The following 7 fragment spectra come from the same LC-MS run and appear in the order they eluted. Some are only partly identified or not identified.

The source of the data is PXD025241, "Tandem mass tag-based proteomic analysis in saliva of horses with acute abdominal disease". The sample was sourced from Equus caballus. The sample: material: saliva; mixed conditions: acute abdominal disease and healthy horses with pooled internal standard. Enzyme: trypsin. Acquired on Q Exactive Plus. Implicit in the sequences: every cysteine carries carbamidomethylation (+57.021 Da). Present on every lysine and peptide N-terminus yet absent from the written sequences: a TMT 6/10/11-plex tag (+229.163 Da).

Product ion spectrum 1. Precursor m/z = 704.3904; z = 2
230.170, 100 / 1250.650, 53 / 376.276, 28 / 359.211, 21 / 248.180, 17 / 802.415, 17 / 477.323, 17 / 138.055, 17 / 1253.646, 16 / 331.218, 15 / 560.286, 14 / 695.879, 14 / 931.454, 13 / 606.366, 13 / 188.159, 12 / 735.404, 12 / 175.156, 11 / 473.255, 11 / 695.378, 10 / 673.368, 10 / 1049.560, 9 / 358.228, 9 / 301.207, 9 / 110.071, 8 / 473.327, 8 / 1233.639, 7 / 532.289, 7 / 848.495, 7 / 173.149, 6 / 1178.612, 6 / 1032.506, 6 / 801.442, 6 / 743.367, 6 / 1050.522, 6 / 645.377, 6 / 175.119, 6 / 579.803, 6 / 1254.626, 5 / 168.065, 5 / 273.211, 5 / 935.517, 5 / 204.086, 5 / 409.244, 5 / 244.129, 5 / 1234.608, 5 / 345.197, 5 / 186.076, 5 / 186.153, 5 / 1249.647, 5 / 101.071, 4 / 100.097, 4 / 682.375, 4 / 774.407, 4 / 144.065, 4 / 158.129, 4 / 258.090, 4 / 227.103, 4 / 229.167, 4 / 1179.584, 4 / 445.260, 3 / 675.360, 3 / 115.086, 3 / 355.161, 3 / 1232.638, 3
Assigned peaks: whole tag 230.170; a1+ 331.218; b1+ 359.211; y1+ 376.276; a2+ 445.260; b2+ 473.255; y2+ 477.323; a3+ 532.289; b3+ 560.286; y3+ 606.366; a4+ 645.377; b4+ 673.368; precursor-H2O++ 695.378; precursor-NH3++ 695.879; y4+ 735.404; b5+ 802.415; y5+ 848.495; b6+ 931.454; y6+ 935.517; b7+ 1032.506; y7+ 1049.560
Ranked matches:
  ENSLEETK (prob. 99%)
Modified residues: only the fixed ones
Matched intensity: 52%
Observed mass: 1406.766 Da

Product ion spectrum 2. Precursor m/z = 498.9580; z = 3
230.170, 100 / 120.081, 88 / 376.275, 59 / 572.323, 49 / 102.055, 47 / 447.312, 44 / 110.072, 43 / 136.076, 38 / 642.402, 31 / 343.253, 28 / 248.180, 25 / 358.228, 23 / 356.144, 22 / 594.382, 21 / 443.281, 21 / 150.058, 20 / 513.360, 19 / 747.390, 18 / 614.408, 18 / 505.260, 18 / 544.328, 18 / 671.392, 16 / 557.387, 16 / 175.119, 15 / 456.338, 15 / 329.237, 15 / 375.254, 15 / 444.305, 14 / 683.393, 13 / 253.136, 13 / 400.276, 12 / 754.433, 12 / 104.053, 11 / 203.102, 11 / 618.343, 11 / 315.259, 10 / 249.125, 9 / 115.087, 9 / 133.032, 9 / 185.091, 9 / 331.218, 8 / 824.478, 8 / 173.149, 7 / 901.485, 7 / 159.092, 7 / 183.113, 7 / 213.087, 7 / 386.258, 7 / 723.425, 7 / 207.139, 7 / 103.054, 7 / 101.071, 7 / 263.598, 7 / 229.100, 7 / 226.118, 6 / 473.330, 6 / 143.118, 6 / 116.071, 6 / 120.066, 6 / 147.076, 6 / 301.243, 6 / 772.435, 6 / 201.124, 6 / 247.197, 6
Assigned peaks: immonium E 102.055; immonium F 120.081; whole tag 230.170; a1+ 301.243; b1+ 329.237; y1+ 376.275; b2+ 443.281; y2+ 447.312; a3+ 544.328; b3+ 572.323; y3+ 594.382; b4+ 671.392; y4+ 723.425; b5-H2O+ 754.433; b5+ 772.435; y5+ 824.478; b6+ 901.485
Ranked matches:
  VNEVTEFAK (prob. 99%)
Modified residues: only the fixed ones
Matched intensity: 46%
Observed mass: 1493.852 Da

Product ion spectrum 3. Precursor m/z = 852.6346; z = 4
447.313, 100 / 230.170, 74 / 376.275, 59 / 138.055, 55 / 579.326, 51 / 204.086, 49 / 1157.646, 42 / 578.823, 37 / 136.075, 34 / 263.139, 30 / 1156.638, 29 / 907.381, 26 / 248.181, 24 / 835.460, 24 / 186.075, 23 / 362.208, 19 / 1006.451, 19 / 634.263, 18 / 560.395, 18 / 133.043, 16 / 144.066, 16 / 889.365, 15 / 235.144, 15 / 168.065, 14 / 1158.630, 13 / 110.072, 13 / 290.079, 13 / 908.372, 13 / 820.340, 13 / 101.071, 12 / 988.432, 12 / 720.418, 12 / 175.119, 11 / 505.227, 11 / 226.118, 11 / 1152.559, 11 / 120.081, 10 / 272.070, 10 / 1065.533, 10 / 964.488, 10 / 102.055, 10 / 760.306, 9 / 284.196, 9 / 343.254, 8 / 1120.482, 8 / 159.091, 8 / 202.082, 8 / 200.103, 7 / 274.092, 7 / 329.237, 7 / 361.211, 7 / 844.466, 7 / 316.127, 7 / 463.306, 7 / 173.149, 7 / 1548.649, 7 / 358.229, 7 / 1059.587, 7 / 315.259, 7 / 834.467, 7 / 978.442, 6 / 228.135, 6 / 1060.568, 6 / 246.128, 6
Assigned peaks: immonium Q 101.071; immonium E 102.055; immonium C(cam) 133.043; immonium W 159.091; internal SGG 202.082; whole tag 230.170; a1+ 362.208; y1+ 376.275; y2+ 447.313; b2+ 505.227; y3+ 560.395; b3+ 634.263; y4+ 720.418; b4+ 820.340; y5+ 835.460; b5-H2O+ 889.365; b5+ 907.381; y6+ 964.488; a6+ 978.442; b6-H2O+ 988.432; b6+ 1006.451; y7+ 1065.533; b7+ 1120.482; y8+ 1152.559
Ranked matches:
  CDEWSVNSGGNIECESAQSTEDCIAK selected as M+3 (prob. 90%)
Modified residues: only the fixed ones
Matched intensity: 44%
Observed mass: 3406.509 Da (M+3 peak)

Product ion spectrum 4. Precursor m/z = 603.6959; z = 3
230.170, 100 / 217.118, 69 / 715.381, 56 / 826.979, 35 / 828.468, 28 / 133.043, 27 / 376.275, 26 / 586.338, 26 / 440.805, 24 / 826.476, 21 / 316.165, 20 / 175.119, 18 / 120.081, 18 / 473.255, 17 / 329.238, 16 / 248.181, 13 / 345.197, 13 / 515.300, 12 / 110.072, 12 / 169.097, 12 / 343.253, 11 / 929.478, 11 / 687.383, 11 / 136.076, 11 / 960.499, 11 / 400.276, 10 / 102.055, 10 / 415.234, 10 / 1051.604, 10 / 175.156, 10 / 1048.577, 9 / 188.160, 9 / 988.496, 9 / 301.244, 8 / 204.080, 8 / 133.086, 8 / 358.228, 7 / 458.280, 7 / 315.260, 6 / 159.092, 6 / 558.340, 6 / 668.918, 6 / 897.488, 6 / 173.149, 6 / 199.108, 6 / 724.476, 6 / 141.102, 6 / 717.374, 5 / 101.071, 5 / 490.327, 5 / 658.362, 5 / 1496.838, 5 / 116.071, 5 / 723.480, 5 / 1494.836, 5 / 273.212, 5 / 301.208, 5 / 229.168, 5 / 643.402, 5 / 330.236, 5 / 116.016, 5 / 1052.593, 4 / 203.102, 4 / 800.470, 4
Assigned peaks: immonium Q 101.071; immonium E 102.055; immonium F 120.081; whole tag 230.170; a1+ 330.236; b1+ 358.228; y1+ 376.275; y3++ 440.805; b2+ 473.255; a3+ 558.340; b3+ 586.338; y7++ 668.918; b6+ 929.478
Ranked matches:
  QDLVEDFKK (prob. 95%)
Modified residues: only the fixed ones
Matched intensity: 30%
Observed mass: 1808.066 Da

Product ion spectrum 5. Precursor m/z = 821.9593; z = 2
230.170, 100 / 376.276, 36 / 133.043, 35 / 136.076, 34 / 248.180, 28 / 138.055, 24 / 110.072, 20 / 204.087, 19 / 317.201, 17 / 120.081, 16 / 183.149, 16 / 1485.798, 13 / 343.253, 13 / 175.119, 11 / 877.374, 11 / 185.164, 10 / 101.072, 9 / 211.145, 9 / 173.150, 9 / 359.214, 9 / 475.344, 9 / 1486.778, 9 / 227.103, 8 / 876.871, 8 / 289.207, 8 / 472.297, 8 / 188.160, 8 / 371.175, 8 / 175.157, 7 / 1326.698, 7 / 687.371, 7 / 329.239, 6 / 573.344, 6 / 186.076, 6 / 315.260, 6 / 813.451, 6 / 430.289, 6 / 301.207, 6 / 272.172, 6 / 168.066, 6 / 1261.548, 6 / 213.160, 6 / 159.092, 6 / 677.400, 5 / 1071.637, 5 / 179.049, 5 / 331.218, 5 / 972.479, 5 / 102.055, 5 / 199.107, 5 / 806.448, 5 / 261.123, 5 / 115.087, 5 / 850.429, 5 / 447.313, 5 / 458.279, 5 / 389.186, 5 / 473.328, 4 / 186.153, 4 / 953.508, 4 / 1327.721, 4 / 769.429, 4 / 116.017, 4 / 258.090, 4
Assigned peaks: immonium E 102.055; immonium F 120.081; immonium Y 136.076; whole tag 230.170; a1+ 289.207; b1+ 317.201; y1+ 376.276; y4+ 677.400; y5+ 806.448; precursor-NH3++ 813.451; y6+ 953.508; y9+ 1326.698
Ranked matches:
  SPYLFEATEK (prob. 75%)
Observed mass: 1641.904 Da

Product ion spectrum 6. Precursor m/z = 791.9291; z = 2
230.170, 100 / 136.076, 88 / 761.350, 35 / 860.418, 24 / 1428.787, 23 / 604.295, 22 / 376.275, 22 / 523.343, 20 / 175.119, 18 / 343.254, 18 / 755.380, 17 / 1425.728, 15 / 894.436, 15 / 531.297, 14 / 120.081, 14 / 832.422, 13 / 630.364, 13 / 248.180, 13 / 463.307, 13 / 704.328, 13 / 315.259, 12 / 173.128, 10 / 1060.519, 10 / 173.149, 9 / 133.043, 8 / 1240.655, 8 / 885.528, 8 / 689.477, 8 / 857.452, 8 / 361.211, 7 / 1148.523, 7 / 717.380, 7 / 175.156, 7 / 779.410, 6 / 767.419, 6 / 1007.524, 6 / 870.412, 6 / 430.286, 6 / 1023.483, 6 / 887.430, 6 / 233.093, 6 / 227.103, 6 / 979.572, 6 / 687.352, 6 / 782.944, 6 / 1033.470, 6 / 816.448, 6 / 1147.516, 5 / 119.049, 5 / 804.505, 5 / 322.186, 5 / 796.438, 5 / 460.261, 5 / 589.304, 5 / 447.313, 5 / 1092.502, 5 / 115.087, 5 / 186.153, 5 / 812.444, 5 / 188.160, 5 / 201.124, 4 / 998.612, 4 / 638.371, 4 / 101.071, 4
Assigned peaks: immonium Q 101.071; immonium F 120.081; whole tag 230.170; b1+ 361.211; y1+ 376.275; y2+ 523.343; b3+ 604.295; y3+ 638.371; b4+ 717.380; y4+ 767.419; b5+ 816.448; y6+ 979.572; b7+ 1060.519
Ranked matches:
  MQDLVEDFK (prob. 99%)
Modified residues: only the fixed ones
Matched intensity: 29%
Observed mass: 1581.844 Da

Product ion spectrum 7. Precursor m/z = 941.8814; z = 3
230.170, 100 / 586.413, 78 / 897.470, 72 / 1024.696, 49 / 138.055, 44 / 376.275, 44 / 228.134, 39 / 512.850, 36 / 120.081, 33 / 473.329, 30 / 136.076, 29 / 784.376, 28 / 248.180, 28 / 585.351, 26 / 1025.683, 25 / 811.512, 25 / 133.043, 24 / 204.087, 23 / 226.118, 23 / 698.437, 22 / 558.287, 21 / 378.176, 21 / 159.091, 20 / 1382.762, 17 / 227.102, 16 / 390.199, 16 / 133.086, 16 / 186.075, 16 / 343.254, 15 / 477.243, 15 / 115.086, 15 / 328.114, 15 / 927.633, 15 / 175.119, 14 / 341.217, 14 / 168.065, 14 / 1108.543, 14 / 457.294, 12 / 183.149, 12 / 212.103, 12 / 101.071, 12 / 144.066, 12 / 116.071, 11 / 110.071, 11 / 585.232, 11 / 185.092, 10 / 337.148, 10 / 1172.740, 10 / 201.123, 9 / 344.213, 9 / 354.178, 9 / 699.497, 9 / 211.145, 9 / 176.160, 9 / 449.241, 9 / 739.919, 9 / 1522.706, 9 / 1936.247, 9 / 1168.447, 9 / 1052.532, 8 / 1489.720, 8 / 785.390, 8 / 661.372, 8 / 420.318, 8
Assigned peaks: immonium F 120.081; immonium C(cam) 133.043; internal PGG 212.103; whole tag 230.170; y1+ 376.275; b1+ 390.199; y2+ 473.329; y5++ 512.850; b3+ 558.287; b5+ 784.376; b6+ 897.470; y4+ 927.633; y5+ 1024.696
Ranked matches:
  CPAPELPGGPSVFIFPPKPK selected as M+1 (prob. 90%)
Modified residues: only the fixed ones
Matched intensity: 36%
Protein: Immunoglobulin heavy constant mu (IGHM, H9GZQ9)
Protein's organism: Equus caballus
Observed mass: 2822.622 Da (M+1 peak)